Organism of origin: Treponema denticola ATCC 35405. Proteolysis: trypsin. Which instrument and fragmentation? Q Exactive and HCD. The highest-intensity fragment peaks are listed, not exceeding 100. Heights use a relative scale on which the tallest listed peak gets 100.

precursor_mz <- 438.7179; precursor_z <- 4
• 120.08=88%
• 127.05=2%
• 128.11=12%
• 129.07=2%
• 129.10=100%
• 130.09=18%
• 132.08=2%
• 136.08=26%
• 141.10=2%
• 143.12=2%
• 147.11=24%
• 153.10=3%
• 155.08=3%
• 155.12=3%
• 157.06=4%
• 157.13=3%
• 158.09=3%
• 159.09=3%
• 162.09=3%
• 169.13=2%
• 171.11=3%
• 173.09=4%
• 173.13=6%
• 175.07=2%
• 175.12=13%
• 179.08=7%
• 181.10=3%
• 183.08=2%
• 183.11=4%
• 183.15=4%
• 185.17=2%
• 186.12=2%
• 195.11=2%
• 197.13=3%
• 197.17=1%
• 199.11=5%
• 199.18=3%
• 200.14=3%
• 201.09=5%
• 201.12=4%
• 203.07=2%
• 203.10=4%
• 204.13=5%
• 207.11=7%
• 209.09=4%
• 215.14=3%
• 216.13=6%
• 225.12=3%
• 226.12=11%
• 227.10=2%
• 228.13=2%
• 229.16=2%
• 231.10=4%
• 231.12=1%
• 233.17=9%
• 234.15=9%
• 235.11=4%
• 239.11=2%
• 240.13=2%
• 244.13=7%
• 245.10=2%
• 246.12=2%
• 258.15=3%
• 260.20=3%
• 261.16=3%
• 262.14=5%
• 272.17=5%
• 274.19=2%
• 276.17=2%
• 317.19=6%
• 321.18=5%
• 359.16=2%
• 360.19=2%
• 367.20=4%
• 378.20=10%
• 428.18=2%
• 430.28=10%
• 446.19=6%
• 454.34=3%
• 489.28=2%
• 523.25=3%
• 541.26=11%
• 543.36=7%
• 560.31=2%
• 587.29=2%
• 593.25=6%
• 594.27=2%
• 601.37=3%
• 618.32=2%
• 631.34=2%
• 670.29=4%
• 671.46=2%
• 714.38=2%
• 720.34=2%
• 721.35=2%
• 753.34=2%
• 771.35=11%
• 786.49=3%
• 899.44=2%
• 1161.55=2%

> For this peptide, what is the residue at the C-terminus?
It is lysine (K).

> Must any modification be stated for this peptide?
No, there is none to report.

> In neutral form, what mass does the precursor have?
1750.842 Da, obtained as 4 × (m/z − 1.00728).

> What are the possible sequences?
LFSDKDFKTEYGSSK 99%

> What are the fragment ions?
- 120.08: Imm-F
- 129.10: y1-H2O
- 130.09: y1-NH3
- 136.08: Imm-Y
- 147.11: y1
- 216.13: y2-H2O
- 233.17: a2
- 234.15: y2
- 261.16: b2
- 321.18: y3
- 359.16: int. DKD
- 360.19: y4-H2O
- 378.20: y4
- 446.19: int. SDKD
- 523.25: y5-H2O
- 541.26: y5
- 753.34: y7-H2O
- 771.35: y7
- 899.44: y8
- 1161.55: y10

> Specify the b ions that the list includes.
b2.

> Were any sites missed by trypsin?
Number missed: 2, directly after K5 and K8.